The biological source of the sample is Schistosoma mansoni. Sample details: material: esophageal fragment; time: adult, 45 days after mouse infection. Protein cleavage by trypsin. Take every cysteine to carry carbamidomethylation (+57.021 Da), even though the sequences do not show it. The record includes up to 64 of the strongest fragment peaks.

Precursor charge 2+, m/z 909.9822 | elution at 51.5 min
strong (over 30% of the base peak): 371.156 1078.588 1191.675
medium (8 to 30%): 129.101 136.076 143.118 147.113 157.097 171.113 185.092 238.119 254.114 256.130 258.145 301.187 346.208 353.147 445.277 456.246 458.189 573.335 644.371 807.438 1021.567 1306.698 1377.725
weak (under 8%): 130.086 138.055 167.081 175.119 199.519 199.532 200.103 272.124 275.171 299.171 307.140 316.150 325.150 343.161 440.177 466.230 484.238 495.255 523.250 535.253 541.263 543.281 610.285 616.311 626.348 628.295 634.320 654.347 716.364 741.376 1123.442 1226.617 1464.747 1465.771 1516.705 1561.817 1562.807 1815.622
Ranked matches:
#1 AVSPSADLGITYAQVAQK - 0.99
PTMs: none
Calculated monoisotopic mass: 1817.9523 Da
Mass error: -1.4 ppm
Explained intensity: 79%
Bonds covered: 14 of 17
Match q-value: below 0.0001
Protein: LsmAD domain-containing protein (A0A5K4F317)
Residues: 78-95
Measured neutral mass: 1817.950 Da
Residues the ladder does not order: A1-V2, P4-S5, I10-T11
Fragment matches: y1 +K (147.11) | y2 +Q (275.17) | y3 +A (346.21) | y4 +V (445.28) | y5 +Q (573.34) | y6 +A (644.37) | y7 +Y (807.44) | y9 +IT (1021.57) | y10 +G (1078.59) | y11 +L (1191.68) | y12 +D (1306.70) | y13 +A (1377.73) | y15 +PS (1561.82) | b2 +AV (171.11) | b3 +S (258.15) | b7 (628.30) | b8 +L (741.38) | y1-H2O (129.10) | y1-NH3 (130.09) | b6-H2O (495.26) | b7-H2O (610.29) | a2 (143.12) | SP-CO internal (157.10) | SP-H2O internal (167.08) | SP internal (185.09) | AQ internal (200.10) | PSA-H2O internal (238.12) | SPS-H2O internal (254.11) | PSA internal (256.13) | SPS internal (272.12) | AQV internal (299.17) | SPSA internal (343.16) | PSAD internal (371.16) | PSADL internal (484.24) | PSADLG internal (541.26) | immonium Y (136.08)